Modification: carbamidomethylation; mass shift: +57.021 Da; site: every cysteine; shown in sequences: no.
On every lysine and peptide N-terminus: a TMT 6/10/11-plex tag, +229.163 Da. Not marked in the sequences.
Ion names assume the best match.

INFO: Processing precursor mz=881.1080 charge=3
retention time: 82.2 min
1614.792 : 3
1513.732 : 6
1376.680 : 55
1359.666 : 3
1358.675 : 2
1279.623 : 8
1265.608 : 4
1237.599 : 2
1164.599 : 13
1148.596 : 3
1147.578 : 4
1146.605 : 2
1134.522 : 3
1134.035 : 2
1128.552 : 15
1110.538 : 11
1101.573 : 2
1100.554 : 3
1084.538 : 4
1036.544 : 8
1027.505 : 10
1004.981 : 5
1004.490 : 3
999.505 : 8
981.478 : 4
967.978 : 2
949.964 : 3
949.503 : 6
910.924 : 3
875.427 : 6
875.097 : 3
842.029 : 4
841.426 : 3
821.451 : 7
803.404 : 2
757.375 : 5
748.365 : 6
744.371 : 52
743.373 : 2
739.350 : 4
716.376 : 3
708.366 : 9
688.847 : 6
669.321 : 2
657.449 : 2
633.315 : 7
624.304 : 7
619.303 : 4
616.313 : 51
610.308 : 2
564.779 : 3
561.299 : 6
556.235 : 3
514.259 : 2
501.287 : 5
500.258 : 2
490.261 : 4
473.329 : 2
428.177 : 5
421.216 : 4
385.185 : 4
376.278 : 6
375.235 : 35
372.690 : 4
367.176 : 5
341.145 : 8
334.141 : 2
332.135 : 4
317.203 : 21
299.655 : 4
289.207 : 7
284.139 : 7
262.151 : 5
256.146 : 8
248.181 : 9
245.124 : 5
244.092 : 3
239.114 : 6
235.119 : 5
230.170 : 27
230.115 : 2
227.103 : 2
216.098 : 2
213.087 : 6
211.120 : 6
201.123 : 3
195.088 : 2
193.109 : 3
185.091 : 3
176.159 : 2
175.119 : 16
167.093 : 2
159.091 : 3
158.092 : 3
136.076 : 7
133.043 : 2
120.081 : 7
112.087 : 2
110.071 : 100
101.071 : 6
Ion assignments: 175.12 = y1 | 262.15 = y2 | 375.24 = y3 | 490.26 = y4 | 561.30 = y5 | 708.37 = y6 | 821.45 = y7 | 949.50 = y8 | 1036.54 = y9 | 1164.60 = y10 | 1279.62 = y11 | 1376.68 = y12 | 688.85 = y12++ | 1513.73 = y13 | 757.38 = y13++ | 1614.79 = y14 | 317.20 = b1 | 501.29 = b3 | 616.31 = b4 | 744.37 = b5 | 841.43 = b6 | 1027.51 = b7 | 1128.55 = b8 | 1265.61 = b9 | 633.32 = b9++ | 739.35 = b11++ | 910.92 = b14++ | 1134.04 = b18++ | 158.09 = y1-NH3 | 245.12 = y2-NH3 | 1147.58 = y10-NH3 | 1358.68 = y12-H2O | 1359.67 = y12-NH3 | 748.37 = y13-H2O++ | 1004.49 = y17-H2O++ | 1004.98 = y17-NH3++ | 1110.54 = b8-H2O | 624.30 = b9-H2O++ | 289.21 = a1 | 716.38 = a5 | 999.51 = a7 | 1100.55 = a8 | 875.10 = precursor-H2O+++ | 875.43 = precursor-NH3+++ | 185.09 = internal PS | 201.12 = internal LS | 211.12 = internal TH-CO | 213.09 = internal PD | 216.10 = internal QS | 235.12 = internal HP | 239.11 = internal TH | 244.09 = internal DQ | 256.15 = internal PW-CO | 284.14 = internal PW | 334.14 = internal FAD | 341.15 = internal DQP | 367.18 = internal PWT-H2O | 385.19 = internal PWT | 428.18 = internal PSDQ | 556.24 = internal PDQSQ | 669.32 = internal PDQSQL | 101.07 = imm(Q) | 110.07 = imm(H) | 112.09 = imm(R-NH3) | 120.08 = imm(F) | 159.09 = imm(W) | 230.17 = tag ion
Plausible peptides:
1) SPSDQPWTHPDQSQLFADLSR [0.90]
Formula: C113[13C]4H174N31[15N]O38
Theoretical neutral mass: 2640.2771 Da
Precursor error: +9.5 ppm
Explained intensity: 86%
Bond coverage: 19 of 20
Order not fixed by the main ion series: P2-S3

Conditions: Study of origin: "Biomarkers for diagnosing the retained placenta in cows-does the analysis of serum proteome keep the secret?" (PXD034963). The sample material stems from Bos taurus. Enzyme: trypsin. Analysis was carried out on Q Exactive.